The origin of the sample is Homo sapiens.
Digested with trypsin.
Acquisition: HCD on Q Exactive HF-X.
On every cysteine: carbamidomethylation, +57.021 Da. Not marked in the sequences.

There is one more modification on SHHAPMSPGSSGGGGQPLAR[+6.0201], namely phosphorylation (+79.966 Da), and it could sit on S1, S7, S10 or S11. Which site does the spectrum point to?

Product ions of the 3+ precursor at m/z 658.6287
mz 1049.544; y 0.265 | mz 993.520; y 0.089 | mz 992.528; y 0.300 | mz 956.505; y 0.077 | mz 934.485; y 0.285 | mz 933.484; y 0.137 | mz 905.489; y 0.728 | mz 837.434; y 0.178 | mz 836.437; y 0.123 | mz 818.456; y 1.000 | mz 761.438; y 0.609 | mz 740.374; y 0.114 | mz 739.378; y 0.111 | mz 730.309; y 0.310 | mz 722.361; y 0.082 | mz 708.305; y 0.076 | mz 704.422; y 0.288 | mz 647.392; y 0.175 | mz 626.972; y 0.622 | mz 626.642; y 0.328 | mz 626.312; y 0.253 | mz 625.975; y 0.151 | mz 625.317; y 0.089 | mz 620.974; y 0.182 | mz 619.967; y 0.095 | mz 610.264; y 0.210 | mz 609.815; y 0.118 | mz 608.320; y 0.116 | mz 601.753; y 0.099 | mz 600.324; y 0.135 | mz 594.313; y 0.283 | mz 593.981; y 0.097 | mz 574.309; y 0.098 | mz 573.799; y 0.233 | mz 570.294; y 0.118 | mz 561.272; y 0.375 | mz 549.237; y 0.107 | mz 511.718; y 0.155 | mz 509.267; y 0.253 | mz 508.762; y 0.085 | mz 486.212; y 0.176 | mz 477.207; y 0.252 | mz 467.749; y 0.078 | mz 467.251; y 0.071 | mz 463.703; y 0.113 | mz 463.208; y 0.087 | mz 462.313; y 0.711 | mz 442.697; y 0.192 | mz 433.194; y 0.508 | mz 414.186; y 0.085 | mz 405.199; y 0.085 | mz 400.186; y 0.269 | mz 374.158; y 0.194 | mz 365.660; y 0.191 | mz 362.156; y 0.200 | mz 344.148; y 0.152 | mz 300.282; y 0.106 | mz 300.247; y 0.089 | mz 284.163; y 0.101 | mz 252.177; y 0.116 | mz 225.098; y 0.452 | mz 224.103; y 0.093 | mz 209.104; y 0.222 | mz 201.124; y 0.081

The modified site is S7, giving SHHAPMS[+79.9663]PGSSGGGGQPLAR[+6.0201]. Looking at y13^2+ at 573.799, y11 at 992.528 and y12 at 1049.544, the match is with S7, not with S10. Localization to S7 is in line with y10 at 905.489, y11 at 992.528 and y12 at 1049.544; localization to S11 is not. Judged by b2 at 225.098, b3 at 362.156 and b4 at 433.194, the fit is to S7 and not to S1.

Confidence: 0.99
Identified fragments:
| m/z | ion |
|---|---|
| 209.104 | internal HA |
| 225.098 | b2 |
| 252.177 | y2 |
| 344.148 | b3-H2O |
| 362.156 | b3 |
| 365.660 | b7-H3PO4^2+ |
| 405.199 | a4 |
| 414.186 | b8-H3PO4^2+ |
| 433.194 | b4 |
| 442.697 | b9-H3PO4^2+ |
| 462.313 | y4 |
| 486.212 | b10-H3PO4^2+ |
| 573.799 | y13^2+ |
| 625.975 | precursor-H3PO4^3+ |
| 626.312 | precursor-H3PO4^3+ 13C |
| 626.642 | precursor-H3PO4^3+ 13C2 |
| 626.972 | precursor-H3PO4^3+ 13C3 |
| 647.392 | y6 |
| 704.422 | y7 |
| 722.361 | y16-H3PO4^2+ |
| 730.309 | b7-H3PO4 |
| 761.438 | y8 |
| 818.456 | y9 |
| 905.489 | y10 |
| 992.528 | y11 |
| 1049.544 | y12 |